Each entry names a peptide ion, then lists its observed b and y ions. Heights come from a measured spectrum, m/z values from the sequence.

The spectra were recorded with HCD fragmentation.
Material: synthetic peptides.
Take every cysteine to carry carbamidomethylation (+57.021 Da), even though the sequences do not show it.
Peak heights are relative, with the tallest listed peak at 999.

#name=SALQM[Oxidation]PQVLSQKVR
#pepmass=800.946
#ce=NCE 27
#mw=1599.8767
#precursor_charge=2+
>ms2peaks
• 159.076; 40 <b2>
• 175.119; 70 <y1>
• 272.160; 70 <b3>
• 274.187; 50 <y2>
• 400.219; 150 <b4>
• 402.282; 40 <y3>
• 527.822; 60 <y9(2+)>
• 530.341; 30 <y4>
• 547.254; 180 <b5>
• 601.340; 150 <y10(2+)>
• 617.373; 130 <y5>
• 665.369; 140 <y11(2+)>
• 721.911; 230 <y12(2+)>
• 730.457; 150 <y6>
• 757.430; 40 <y13(2+)>
• 829.525; 40 <y7>
• 871.434; 30 <b8>
• 957.584; 30 <y8>
• 1054.637; 999 <y9>
• 1201.672; 150 <y10>
• 1329.731; 40 <y11>
• 1426.772; 30 <b13>

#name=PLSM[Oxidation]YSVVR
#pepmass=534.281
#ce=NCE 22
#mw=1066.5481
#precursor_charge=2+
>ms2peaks
• 175.119; 90 <y1>
• 211.144; 470 <b2>
• 274.187; 30 <y2>
• 298.176; 90 <b3>
• 373.256; 40 <y3>
• 429.213; 70 <y7(2+)>
• 445.212; 60 <b4>
• 460.288; 100 <y4>
• 485.755; 100 <y8(2+)>
• 608.275; 40 <b5>
• 623.351; 140 <y5>
• 695.307; 10 <b6>
• 770.387; 100 <y6>
• 857.419; 999 <y7>
• 893.444; 50 <b8>
• 970.503; 160 <y8>

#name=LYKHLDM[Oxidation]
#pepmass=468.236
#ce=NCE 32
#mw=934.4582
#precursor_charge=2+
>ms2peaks
• 166.053; 999 <y1>
• 277.155; 120 <b2>
• 281.080; 380 <y2>
• 328.200; 30 <b5(2+)>
• 330.163; 60 <y5(2+)>
• 385.713; 230 <b6(2+)>
• 394.164; 130 <y3>
• 405.250; 40 <b3>
• 411.694; 290 <y6(2+)>
• 531.223; 649 <y4>
• 542.309; 330 <b4>
• 655.393; 150 <b5>
• 659.318; 869 <y5>
• 770.420; 150 <b6>
• 822.381; 729 <y6>

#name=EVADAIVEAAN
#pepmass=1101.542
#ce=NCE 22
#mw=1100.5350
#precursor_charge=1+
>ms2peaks
• 486.219; 180 <b5>
• 503.246; 180 <y5>
• 599.304; 629 <b6>
• 616.330; 70 <y6>
• 698.372; 599 <b7>
• 827.415; 519 <b8>
• 898.452; 999 <b9>
• 969.489; 789 <b10>

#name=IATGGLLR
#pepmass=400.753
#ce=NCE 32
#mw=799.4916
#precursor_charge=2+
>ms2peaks
• 175.119; 260 <y1>
• 185.128; 270 <b2>
• 286.176; 20 <b3>
• 288.203; 80 <y2>
• 308.692; 20 <y6(2+)>
• 400.219; 20 <b5>
• 401.287; 200 <y3>
• 458.309; 160 <y4>
• 515.330; 370 <y5>
• 616.378; 999 <y6>
• 687.415; 619 <y7>

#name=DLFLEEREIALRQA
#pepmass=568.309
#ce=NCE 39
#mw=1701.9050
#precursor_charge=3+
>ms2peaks
• 218.114; 26 <y2>
• 229.118; 302 <b2>
• 374.215; 53 <y3>
• 376.187; 26 <b3>
• 478.785; 92 <y8(2+)>
• 487.299; 66 <y4>
• 543.307; 302 <y9(2+)>
• 558.336; 131 <y5>
• 607.828; 394 <y10(2+)>
• 664.370; 605 <y11(2+)>
• 671.420; 53 <y6>
• 737.904; 999 <y12(2+)>
• 800.462; 53 <y7>

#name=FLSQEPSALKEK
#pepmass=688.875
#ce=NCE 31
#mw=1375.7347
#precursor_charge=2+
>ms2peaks
• 147.113; 100 <y1>
• 261.160; 350 <b2>
• 276.155; 80 <y2>
• 348.192; 70 <b3>
• 386.732; 10 <y7(2+)>
• 404.250; 120 <y3>
• 476.250; 40 <b4>
• 515.282; 20 <y9(2+)>
• 517.334; 50 <y4>
• 558.798; 350 <y10(2+)>
• 588.372; 30 <y5>
• 605.293; 90 <b5>
• 615.340; 120 <y11(2+)>
• 675.404; 50 <y6>
• 772.456; 999 <y7>
• 789.378; 20 <b7>
• 860.415; 20 <b8>
• 901.499; 270 <y8>
• 973.499; 20 <b9>
• 1029.557; 100 <y9>
• 1116.589; 649 <y10>
• 1229.674; 20 <y11>
• 1230.636; 40 <b11>

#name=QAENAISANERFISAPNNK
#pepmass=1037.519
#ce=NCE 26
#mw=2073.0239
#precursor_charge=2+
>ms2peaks
• 472.251; 999 <y4>
• 543.289; 143 <y5>
• 627.310; 71 <b6>
• 630.321; 428 <y6>
• 873.450; 143 <y16(2+)>
• 964.466; 71 <b18(2+)>
• 1444.718; 143 <b13>
• 1447.729; 214 <y13>
• 1602.787; 214 <b15>